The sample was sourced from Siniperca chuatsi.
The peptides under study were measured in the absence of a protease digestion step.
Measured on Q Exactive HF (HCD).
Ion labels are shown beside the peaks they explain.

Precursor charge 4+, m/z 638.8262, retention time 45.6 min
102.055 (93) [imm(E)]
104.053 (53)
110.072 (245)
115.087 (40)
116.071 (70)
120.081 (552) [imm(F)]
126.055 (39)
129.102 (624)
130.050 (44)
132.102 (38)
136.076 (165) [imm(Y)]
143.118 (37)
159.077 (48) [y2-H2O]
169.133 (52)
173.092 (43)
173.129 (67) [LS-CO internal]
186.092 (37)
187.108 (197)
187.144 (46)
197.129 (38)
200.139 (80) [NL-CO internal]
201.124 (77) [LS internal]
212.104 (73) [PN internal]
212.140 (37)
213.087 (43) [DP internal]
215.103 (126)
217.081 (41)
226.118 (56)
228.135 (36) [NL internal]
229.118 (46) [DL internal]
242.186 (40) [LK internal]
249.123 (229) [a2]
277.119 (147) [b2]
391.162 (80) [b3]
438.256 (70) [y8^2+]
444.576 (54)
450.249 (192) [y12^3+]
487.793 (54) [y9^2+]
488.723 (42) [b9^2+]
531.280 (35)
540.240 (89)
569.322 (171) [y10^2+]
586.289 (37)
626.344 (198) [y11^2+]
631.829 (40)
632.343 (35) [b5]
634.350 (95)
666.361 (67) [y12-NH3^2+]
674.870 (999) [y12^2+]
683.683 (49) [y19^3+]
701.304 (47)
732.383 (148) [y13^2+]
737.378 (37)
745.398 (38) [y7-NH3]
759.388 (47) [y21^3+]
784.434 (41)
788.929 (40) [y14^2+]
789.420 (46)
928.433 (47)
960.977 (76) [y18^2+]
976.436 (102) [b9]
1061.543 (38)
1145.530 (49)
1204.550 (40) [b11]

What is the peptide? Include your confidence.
{"FENLKGGDDLDPNYVLSSRVRTG": "99%"}

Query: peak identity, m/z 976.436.
Identity of m/z 976.436: b9 - the first 9 residues (FENLKGGDD), charge 1+.